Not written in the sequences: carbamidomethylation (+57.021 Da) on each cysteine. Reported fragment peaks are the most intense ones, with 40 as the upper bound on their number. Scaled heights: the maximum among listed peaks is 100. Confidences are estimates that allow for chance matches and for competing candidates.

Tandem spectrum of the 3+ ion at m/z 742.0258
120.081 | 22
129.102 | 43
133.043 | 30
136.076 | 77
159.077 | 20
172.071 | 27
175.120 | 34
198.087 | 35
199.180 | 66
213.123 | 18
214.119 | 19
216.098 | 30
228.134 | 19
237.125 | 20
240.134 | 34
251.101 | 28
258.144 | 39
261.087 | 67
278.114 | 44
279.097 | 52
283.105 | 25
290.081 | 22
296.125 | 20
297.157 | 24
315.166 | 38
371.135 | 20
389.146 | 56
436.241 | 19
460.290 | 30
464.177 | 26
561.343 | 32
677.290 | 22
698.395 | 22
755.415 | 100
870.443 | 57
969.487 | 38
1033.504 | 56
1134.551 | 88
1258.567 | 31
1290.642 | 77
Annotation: 175.120 [y1+] | 460.290 [y4+] | 561.343 [y5+] | 698.395 [y6+] | 755.415 [y7+] | 870.443 [y8+] | 1033.504 [y9+] | 1134.551 [y10+] | 1290.642 [y12+] | 279.097 [b2+] | 464.177 [b4+] | 677.290 [b6+] | 261.087 [b2-H2O+] | 389.146 [b3-H2O+] | 251.101 [a2+] | 159.077 [internal SA] | 172.071 [internal GN] | 198.087 [internal SQ-H2O] | 214.119 [internal NV] | 216.098 [internal SQ] | 228.134 [internal AVG] | 240.134 [internal VSA-H2O] | 258.144 [internal VSA] | 315.166 [internal SAVG] | 136.076 [imm(Y)]
Best match: (+27.99)-YSQGNVSAVGVTYDGHTALTR - strong
Modifications: formylation on the N-terminus; Molecular formula: C95H146N28O34; Error: -0.0 ppm; Matched intensity: 71%; Cleavages seen: 12 of 20; Neutral mass: 2223.056 Da; Stretches of unproven order: Y1-S2, Q3-G4, N5-V6, S7-V9, G10-V11, A18-T20

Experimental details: The peptides come from proteins digested with trypsin. The measurements were made on Q Exactive HF.